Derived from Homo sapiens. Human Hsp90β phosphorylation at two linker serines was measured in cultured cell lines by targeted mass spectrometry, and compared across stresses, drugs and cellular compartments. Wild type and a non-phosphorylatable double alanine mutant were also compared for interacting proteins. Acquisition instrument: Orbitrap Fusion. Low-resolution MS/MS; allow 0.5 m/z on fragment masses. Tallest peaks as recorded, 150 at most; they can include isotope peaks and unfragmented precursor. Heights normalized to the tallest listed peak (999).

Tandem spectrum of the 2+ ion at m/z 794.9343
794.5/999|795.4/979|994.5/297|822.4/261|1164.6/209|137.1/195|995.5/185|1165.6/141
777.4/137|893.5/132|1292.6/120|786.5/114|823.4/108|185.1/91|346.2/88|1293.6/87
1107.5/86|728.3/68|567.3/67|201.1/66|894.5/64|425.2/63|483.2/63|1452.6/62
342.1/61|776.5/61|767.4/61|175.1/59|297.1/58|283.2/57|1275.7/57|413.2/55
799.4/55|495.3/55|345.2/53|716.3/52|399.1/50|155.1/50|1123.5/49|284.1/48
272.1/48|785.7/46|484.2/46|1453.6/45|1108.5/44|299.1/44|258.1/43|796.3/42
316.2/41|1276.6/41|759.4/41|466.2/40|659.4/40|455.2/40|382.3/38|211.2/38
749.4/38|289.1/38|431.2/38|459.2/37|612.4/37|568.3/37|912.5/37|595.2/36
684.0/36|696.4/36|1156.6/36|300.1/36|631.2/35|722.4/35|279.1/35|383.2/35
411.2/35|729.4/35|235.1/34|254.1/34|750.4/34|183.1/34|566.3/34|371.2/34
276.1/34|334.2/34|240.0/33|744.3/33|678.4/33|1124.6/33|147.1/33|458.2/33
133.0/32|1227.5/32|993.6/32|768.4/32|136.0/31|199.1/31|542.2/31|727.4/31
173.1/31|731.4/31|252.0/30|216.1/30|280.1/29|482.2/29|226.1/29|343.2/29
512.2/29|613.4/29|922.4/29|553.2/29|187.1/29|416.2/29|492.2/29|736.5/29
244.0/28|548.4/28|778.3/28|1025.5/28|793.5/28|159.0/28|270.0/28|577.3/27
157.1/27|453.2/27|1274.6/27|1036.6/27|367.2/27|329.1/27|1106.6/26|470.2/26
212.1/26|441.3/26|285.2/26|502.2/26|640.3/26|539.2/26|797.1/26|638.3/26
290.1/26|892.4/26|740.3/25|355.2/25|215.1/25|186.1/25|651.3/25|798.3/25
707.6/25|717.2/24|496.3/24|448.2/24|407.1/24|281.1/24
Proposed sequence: K(+8)C(cam)QGITAPIEAQVR(+10)
Confidence in the match: firm
Runners-up: none close
PTMs: a heavy SILAC label on K1, carbamidomethylation on C2 and a heavy SILAC label on R14
Monoisotopic mass: 1587.8522 Da
Share of listed intensity explained: 30%
Cleavages seen: 11 of 13
Neutral mass: 1587.854 Da
Order not fixed by the main ion series: P8-I9, A11-Q12
Peaks accounted for:
185.1  y1
284.1  y2
483.2  y4
612.4  y5
822.4  y7
893.5  y8
994.5  y9
1107.5  y10
1164.6  y11
1292.6  y12
1452.6  y13
297.1  b2
425.2  b3
482.2  b4
595.2  b5
696.4  b6
767.4  b7
1106.6  b10
466.2  y4-NH3
1274.6  y12-H2O
1275.7  y12-NH3
279.1  b2-H2O
407.1  b3-H2O
577.3  b5-H2O
567.3  a5
768.4  b7 isotope
823.4  y7 isotope
894.5  y8 isotope
995.5  y9 isotope
1108.5  y10 isotope
1165.6  y11 isotope
1276.6  y12-NH3 isotope
1293.6  y12 isotope
1453.6  y13 isotope